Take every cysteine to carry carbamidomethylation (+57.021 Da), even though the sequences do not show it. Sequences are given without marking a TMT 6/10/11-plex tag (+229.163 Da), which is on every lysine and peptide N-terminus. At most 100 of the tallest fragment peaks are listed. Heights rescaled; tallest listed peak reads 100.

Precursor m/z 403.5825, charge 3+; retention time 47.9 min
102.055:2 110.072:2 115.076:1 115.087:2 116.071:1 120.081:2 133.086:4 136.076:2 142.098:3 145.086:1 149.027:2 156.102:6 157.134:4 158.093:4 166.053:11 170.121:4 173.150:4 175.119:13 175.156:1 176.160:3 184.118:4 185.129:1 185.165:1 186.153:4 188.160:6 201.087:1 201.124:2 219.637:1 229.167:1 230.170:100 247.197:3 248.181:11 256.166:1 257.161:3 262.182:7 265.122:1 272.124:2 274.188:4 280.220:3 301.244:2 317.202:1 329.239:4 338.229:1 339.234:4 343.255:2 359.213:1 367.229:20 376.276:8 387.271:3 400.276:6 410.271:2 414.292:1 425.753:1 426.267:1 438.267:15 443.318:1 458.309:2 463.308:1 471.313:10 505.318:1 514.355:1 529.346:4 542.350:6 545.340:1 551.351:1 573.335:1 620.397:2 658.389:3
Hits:
1. HAIEAAIVR: confident, 99%
Modifications: only the fixed ones
Chemical formula: C51[13C]4H94N15[15N]O14
Precursor error: +1.4 ppm
Bonds covered: 8 of 8
Protein match: Cullin family profile domain-containing protein (EMIHUDRAFT_443003, R1DW98)
Protein's organism: Emiliania huxleyi
Neutral mass: 1207.726 Da
Order not fixed by the main ion series: none
Peak labels: imm(E) = 102.055, imm(H) = 110.072, y1-NH3 = 158.093, y1 = 175.119, b1^2 = 184.118, b2^2 = 219.637, intact tag = 230.170, AAI internal = 256.166, y2-NH3 = 257.161, EAA internal = 272.124, y2 = 274.188, a1 = 339.234, b1 = 367.229, y3 = 387.271, a2 = 410.271, b2 = 438.267, y4 = 458.309, y5 = 529.346, b3 = 551.351, y6 = 658.389

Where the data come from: The sample was obtained from Emiliania huxleyi. Proteolysis: trypsin. Which instrument and fragmentation? Q Exactive HF and HCD.